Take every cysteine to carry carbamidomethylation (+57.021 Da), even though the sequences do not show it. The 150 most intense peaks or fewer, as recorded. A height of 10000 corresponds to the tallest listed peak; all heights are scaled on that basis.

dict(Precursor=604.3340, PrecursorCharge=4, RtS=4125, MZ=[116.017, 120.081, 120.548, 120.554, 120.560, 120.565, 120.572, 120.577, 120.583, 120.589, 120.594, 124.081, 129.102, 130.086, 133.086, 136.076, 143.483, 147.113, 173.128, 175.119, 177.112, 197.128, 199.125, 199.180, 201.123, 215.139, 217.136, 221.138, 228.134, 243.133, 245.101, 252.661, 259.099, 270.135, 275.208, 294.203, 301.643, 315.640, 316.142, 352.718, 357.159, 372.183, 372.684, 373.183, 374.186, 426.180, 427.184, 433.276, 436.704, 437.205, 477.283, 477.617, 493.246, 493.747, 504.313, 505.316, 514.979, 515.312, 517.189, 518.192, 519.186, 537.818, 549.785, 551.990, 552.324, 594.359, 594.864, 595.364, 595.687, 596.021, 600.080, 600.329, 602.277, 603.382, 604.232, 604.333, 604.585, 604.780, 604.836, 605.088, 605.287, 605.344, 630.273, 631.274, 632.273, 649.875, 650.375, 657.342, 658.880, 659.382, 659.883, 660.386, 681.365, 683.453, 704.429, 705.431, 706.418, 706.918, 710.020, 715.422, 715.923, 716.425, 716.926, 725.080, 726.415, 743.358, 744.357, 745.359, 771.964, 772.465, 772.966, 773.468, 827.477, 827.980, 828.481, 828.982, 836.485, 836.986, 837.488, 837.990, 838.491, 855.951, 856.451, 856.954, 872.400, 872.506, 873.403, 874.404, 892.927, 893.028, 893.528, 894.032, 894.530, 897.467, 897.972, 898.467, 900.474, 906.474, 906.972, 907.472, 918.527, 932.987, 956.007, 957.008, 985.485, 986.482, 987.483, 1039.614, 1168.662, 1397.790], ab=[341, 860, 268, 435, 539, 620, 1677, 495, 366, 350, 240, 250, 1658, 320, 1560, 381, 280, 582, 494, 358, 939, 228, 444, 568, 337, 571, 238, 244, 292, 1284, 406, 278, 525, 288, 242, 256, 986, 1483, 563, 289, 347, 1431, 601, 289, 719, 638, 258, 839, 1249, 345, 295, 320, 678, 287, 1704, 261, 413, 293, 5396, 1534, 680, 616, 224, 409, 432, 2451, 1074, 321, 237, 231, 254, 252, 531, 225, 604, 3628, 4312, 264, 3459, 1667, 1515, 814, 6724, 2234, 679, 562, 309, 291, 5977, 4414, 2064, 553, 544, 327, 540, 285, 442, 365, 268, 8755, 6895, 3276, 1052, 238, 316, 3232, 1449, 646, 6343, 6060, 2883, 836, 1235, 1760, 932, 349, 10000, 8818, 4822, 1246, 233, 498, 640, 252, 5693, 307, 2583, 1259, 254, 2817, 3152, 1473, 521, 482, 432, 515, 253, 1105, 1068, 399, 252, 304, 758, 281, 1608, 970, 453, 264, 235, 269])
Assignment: unknown

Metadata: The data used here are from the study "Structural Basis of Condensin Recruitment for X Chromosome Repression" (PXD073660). Sample: Caenorhabditis elegans. Conditions of this sample: treatment: BS3 cross-linking; dose: 0.5 mM BS3; extract: in-gel trypsin digest of cross-linked bands. Proteins were cut into peptides with trypsin. Note that the instrument was Orbitrap Ascend.